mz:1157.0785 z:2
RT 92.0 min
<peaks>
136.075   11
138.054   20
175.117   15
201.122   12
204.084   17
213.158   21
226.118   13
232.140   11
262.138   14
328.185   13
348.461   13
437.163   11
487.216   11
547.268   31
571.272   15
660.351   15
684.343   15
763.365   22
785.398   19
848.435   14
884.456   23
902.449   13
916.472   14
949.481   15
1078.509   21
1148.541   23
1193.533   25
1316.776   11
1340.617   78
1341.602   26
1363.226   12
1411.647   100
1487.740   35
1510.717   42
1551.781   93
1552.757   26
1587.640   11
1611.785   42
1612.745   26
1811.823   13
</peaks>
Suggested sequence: VLDSSSLTVAFDETTSIADVDK
Confidence: 0.90
Elemental formula: C99H161N23O40
Precursor mass error: +6.6 ppm
Matched intensity: 56%
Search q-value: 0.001
Protein: Glycine cleavage system P protein (AXG93_1062s1130, A0A176W5Y8)
Position in protein: 488-509
Measured neutral mass: 2312.142 Da
Fragment assignments: 262.138 y2 | 547.268 y5 | 660.351 y6 | 848.435 y8 | 949.481 y9 | 1078.509 y10 | 1193.533 y11 | 1340.617 y12 | 1411.647 y13 | 1510.717 y14 | 1611.785 y15 | 213.158 b2 | 328.185 b3 | 571.272 b6-H2O | 684.343 b7-H2O | 785.398 b8-H2O | 884.456 b9-H2O | 1148.541 p-NH3^2+ | 201.122 internal-SL

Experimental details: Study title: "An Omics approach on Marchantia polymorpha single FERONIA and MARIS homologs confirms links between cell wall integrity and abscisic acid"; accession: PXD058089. Organism: Marchantia polymorpha. Conditions of this sample: run type: fraction series; material: thallus with rhizoids; pooled conditions: Tak-1, Tak-2, Mpfer-1, Mpmri-1; extract: strong cation exchange fractionation; fraction: SCX fraction 5. The peptides come from proteins digested with trypsin. Peptides were fragmented with HCD and the spectra were recorded on Q Exactive Plus.